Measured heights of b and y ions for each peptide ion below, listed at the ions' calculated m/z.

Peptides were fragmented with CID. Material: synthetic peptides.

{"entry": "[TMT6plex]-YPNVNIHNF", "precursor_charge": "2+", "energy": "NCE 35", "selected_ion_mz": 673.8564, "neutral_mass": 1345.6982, "mass_to_charge": [280.129, 393.234, 417.188, 530.272, 534.295, 591.317, 604.329, 644.315, 703.398, 743.383, 817.441, 930.525, 954.479, 1067.583], "rel_int": [40, 120, 250, 50, 679, 809, 70, 50, 90, 10, 320, 999, 100, 90], "assignment": ["y2", "b1", "y3", "y4", "b7(2+)", "b8(2+)", "b3", "y5", "b4", "y6", "b5", "b6", "y8", "b7"]}

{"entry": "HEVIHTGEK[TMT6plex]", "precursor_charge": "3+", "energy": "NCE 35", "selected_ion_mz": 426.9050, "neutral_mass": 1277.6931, "mass_to_charge": [253.163, 267.109, 281.674, 308.664, 332.197, 359.188, 366.177, 376.276, 387.698, 400.727, 452.220, 457.269, 479.261, 505.318, 506.803, 562.340, 571.324, 616.320, 663.387], "rel_int": [10, 160, 10, 480, 320, 490, 130, 330, 120, 200, 200, 80, 190, 270, 440, 999, 579, 280, 300], "assignment": ["y2(2+)", "b2", "y3(2+)", "b5(2+)", "y4(2+)", "b6(2+)", "b3", "y1", "b7(2+)", "y5(2+)", "b8(2+)", "y6(2+)", "b4", "y2", "y7(2+)", "y3", "y8(2+)", "b5", "y4"]}

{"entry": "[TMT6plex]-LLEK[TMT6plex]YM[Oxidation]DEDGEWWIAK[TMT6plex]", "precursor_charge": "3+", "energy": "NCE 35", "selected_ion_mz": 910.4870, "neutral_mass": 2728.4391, "mass_to_charge": [343.254, 376.276, 447.313, 456.338, 471.823, 553.355, 560.397, 585.381, 684.386, 746.476, 748.907, 806.421, 834.931, 899.453, 932.556, 992.492, 1073.040, 1085.532, 1105.702, 1118.620, 1142.074, 1177.593, 1194.103, 1233.646, 1362.689], "rel_int": [59, 235, 470, 59, 59, 59, 411, 118, 529, 470, 59, 999, 59, 176, 353, 588, 118, 353, 59, 646, 235, 176, 118, 59, 235], "assignment": ["b1", "y1", "y2", "b2", "b4(2+)", "b5(2+)", "y3", "b3", "b7(2+)", "y4", "b8(2+)", "b9(2+)", "b10(2+)", "b11(2+)", "y5", "b12(2+)", "y13(2+)", "b13(2+)", "b5", "y7", "b14(2+)", "b15(2+)", "y15(2+)", "y8", "y9"]}

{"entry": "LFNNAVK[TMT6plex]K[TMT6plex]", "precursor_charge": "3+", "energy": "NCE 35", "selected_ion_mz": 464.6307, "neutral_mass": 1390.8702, "mass_to_charge": [261.160, 367.270, 375.203, 376.276, 416.805, 452.323, 489.246, 508.808, 560.283, 566.366, 639.900, 659.351], "rel_int": [100, 440, 40, 170, 500, 290, 30, 180, 140, 999, 40, 50], "assignment": ["b2", "y2(2+)", "b3", "y1", "y3(2+)", "y4(2+)", "b4", "b7(2+)", "b5", "y6(2+)", "y7(2+)", "b6"]}

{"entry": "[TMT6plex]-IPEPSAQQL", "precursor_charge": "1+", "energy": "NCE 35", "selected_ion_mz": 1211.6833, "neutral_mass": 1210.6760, "mass_to_charge": [343.254, 569.350, 643.341, 753.434, 824.472, 869.436, 952.530, 1080.589], "rel_int": [20, 180, 509, 50, 100, 999, 160, 220], "assignment": ["b1", "b3", "y6", "b5", "b6", "y8", "b7", "b8"]}

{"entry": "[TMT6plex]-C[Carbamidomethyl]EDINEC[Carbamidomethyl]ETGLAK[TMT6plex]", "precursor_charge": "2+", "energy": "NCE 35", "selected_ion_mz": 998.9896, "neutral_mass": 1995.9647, "mass_to_charge": [376.276, 390.201, 447.313, 519.243, 560.397, 617.418, 634.270, 718.466, 747.354, 847.509, 861.397, 990.440, 1007.539, 1136.582, 1150.471, 1250.625, 1279.513, 1363.709, 1380.561, 1437.582, 1478.736, 1550.666, 1607.778, 1621.703], "rel_int": [170, 90, 170, 150, 50, 170, 999, 270, 200, 90, 240, 60, 200, 130, 80, 280, 180, 579, 80, 80, 130, 160, 60, 160], "assignment": ["y1", "b1", "y2", "b2", "y3", "y4", "b3", "y5", "b4", "y6", "b5", "b6", "y7", "y8", "b7", "y9", "b8", "y10", "b9", "b10", "y11", "b11", "y12", "b12"]}

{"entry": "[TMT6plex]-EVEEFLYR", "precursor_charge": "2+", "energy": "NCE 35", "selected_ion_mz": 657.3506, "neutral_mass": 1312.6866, "mass_to_charge": [338.182, 359.213, 451.266, 458.281, 587.324, 598.335, 716.366, 727.377, 856.420, 863.435, 955.488, 976.519, 1139.582], "rel_int": [70, 370, 60, 170, 619, 949, 999, 500, 240, 729, 460, 959, 420], "assignment": ["y2", "b1", "y3", "b2", "b3", "y4", "b4", "y5", "y6", "b5", "y7", "b6", "b7"]}